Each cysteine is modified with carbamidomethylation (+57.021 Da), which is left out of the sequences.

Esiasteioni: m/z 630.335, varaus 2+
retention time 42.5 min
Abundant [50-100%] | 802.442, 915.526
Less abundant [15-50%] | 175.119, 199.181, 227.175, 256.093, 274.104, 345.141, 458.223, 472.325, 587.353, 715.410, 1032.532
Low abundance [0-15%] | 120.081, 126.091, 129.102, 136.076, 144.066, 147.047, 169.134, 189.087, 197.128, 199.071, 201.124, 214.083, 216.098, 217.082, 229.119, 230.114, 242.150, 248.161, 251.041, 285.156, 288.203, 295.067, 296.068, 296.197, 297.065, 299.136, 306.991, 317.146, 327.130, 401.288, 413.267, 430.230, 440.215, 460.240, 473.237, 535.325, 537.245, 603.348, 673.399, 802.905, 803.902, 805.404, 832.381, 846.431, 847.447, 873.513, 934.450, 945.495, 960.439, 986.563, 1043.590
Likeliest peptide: DTGALSQDALLR (prob. 99%)
Mods: none; Chemical formula: C52H90N16O20; Intensity explained: 69%; Taxon: Homo sapiens; Order not fixed by the main ion series: D1-T2
Explained peaks: y1 (175.12), y2 (288.20), y3 (401.29), y4 (472.33), y5 (587.35), y6 (715.41), y7 (802.44), y8 (915.53), y9 (986.56), y10 (1043.59), b2 (217.08), b3 (274.10), b4 (345.14), b5 (458.22), b2-H2O (199.07), b3-H2O (256.09), b4-H2O (327.13), b5-H2O (440.22), a2 (189.09), a4 (317.15), a5 (430.23), int. LL-CO (199.18), int. LS (201.12), int. SQ (216.10), int. LL (227.18), int. TGA (230.11), int. GAL (242.15)

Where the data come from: This one is from Homo sapiens. Note that fragmentation was by HCD.